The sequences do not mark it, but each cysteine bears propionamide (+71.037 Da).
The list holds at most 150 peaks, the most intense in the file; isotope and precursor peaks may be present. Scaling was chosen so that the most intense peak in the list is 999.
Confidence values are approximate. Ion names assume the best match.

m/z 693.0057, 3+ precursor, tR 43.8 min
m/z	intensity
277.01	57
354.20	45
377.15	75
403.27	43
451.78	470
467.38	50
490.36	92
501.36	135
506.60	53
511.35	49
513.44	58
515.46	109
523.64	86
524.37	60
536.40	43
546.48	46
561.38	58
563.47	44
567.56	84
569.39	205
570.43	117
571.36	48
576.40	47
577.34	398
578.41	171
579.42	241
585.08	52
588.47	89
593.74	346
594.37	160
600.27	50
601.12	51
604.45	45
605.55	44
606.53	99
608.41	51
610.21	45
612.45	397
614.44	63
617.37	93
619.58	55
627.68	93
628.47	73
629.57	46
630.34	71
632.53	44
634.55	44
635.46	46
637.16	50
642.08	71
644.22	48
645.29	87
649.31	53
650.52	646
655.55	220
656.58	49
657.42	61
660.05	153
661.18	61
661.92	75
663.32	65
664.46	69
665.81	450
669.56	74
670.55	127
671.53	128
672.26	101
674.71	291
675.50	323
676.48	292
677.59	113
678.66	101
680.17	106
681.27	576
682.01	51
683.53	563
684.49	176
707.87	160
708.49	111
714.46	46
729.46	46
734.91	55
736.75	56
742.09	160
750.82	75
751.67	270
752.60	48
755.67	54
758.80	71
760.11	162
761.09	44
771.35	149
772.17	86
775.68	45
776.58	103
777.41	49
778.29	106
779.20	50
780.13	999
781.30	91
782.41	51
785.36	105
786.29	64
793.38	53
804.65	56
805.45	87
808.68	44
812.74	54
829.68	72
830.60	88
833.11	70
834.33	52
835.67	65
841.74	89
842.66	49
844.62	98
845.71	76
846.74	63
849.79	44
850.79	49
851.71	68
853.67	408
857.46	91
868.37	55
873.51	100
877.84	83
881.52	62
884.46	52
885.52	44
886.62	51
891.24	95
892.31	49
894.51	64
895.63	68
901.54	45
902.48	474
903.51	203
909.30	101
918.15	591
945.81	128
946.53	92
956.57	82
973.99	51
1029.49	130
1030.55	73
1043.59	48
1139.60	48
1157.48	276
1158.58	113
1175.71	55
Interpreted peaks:
y3 +AMR 377.15
y4 +I 490.36
y5 +S 577.34
y7 +EV 805.45
y8 +P 902.48
y8 2+ 451.78
y10 2+ +RQ 593.74
y11 2+ +L 650.52
y12 2+ +D 707.87
y13 2+ +S 751.67
y14 2+ +G 780.13
y15 2+ +M[+15.9949] 853.67
y16 2+ +E 918.15
y16 3+ 612.45
b5 576.40
b6 +S 663.32
b7 +D 778.29
b8 +L 891.24
b10 2+ +RQ 588.47
b6-H2O 645.29
b10-H2O 2+ 579.42
y5 13C 578.41
b7 13C 779.20
b8 13C 892.31
y8 13C 903.51
Shortlist: {"EIEM[+15.9949]GSDLRQPEVSIAMR": "99%"}
Mods: oxidation on M4
Molecular formula: C85H145N25O31S2
Error: -1.3 ppm
Matched intensity: 36%
Bond coverage: 12 of 17
Residues whose order the peaks leave open: E1-I2, R9-Q10, E12-V13, A16-R18

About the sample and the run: Conditions of this sample: run type: fraction series; organism: Methanosaeta and Candidatus Velamenicoccus archaeovorus (enrichment culture); material: cells; medium: methanogenic medium with limonene as carbon source; fraction: gel slice 10. Cleaved with trypsin. Measured on LTQ Orbitrap Velos (CID). Low-resolution MS/MS; allow 0.5 m/z on fragment masses.